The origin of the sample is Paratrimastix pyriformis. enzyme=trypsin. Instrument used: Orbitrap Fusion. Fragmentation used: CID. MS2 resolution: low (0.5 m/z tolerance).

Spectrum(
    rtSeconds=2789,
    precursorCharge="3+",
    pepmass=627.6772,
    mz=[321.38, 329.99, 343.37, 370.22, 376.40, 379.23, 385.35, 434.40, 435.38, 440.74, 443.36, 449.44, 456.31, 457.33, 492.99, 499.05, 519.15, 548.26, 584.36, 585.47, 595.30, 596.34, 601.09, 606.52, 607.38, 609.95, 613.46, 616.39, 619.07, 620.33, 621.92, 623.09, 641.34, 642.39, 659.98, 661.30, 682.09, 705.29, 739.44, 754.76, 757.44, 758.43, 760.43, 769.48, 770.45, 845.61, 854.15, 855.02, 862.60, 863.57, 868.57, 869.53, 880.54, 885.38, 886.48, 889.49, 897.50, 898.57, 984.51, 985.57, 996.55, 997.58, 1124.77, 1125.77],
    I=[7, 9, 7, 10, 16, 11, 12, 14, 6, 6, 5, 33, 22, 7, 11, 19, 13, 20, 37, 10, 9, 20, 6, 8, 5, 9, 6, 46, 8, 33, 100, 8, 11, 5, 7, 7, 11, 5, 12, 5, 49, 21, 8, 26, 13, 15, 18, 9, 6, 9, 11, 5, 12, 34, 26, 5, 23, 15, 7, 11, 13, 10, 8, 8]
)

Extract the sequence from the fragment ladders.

The precursor has m/z 627.6772 and charge 3+, which gives a neutral mass of 1880.010 Da.

y-ion ladder, read starting at the C-terminus, from H2O plus a proton (19.018):
y ion 519.15: +500.13 = residues left unassigned
y ion 620.33: +101.18 = T
y ion 757.44: +137.11 = H
y ion 885.38: +127.94 = Q
y ion 984.51: +99.13 = V
Interval from the last y ion to the full peptide (MH+): 896.51 = residues left unassigned

The b ladder begins at 1.007 (a proton) and is read from the N-terminus:
b1 343.37: +342.36 = L/I with the terminal +229.16
b2 456.31: +112.94 = L/I
b3 584.36: +128.05 = Q
b4 641.34: +56.98 = G
b5 769.48: +128.14 = Q
b6 897.50: +128.02 = Q
b7 996.55: +99.05 = V
b8 1124.77: +128.22 = Q

Together the steps give [TMT6plex]-LLQGQQVQHT{500.13}, with each open stretch written as its mass. Read L as L or I.

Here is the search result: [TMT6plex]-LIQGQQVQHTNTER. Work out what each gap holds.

500.13 Da is NTER, whose residues add up to 500.234.
Peptide mass: 1880.007 Da (calculated).

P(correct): 0.99
Fragment annotation: 519.15 is y4; 620.33 is y5; 757.44 is y6; 379.23 is y6++; 885.38 is y7; 443.36 is y7++; 984.51 is y8; 492.99 is y8++; 343.37 is b1; 456.31 is b2; 584.36 is b3; 641.34 is b4; 769.48 is b5; 897.50 is b6; 449.44 is b6++; 996.55 is b7; 499.05 is b7++; 1124.77 is b8; 682.09 is b10++; 854.15 is b13++; 613.46 is a4; 621.92 is prec-H2O+++; 457.33 is b2 iso1; 585.47 is b3 iso1; 642.39 is b4 iso1; 758.43 is y6 iso1; 770.45 is b5 iso1; 898.57 is b6 iso1